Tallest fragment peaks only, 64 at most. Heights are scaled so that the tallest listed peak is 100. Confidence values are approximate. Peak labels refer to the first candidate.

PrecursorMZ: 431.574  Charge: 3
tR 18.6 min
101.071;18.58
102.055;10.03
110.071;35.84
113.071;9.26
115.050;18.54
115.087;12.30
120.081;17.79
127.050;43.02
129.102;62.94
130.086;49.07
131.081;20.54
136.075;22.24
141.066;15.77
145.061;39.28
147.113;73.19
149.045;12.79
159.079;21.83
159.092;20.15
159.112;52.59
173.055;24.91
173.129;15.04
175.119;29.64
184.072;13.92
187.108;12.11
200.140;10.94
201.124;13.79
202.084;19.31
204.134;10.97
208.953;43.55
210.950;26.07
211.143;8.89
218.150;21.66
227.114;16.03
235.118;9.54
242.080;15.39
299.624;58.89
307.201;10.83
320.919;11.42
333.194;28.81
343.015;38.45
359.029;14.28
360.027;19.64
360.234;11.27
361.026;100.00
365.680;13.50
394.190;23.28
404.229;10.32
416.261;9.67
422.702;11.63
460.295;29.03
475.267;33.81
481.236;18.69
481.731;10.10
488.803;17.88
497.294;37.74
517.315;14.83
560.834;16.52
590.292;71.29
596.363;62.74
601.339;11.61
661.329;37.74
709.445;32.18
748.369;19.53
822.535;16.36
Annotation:
y1 175.119
y2 360.234
y3 497.294
y4 596.363
y5 709.445
y6 822.535
y7 2+ 460.295
y8 2+ 488.803
y9 2+ 517.315
y10 2+ 560.834
b2 173.055
b3-H2O 242.080
a2 145.061
internal SGG-H2O 184.072
internal SGG 202.084
H immonium 110.071
Proposed peptide: GDSGGPLIVHK[Carbamidomethyl]R - fairly high or GDSGGPLIVH[Carbamidomethyl]KR - very low
Localization is not certain.
Modified residues: carbamidomethylation on K11
Chemical formula: C55H93N19O17
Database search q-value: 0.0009
Protein match: Complement factor B (CFB, P00751)
Location: 697-708
Stretches of unproven order: G1-D2

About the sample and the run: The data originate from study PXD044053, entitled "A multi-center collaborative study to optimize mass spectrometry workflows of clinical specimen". The sample material stems from Homo sapiens. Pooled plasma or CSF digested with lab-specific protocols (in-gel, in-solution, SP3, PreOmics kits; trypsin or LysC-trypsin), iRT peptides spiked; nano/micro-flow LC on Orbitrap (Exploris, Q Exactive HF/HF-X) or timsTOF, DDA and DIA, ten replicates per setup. Peptides were produced with trypsin as the protease. Dissociation method: HCD.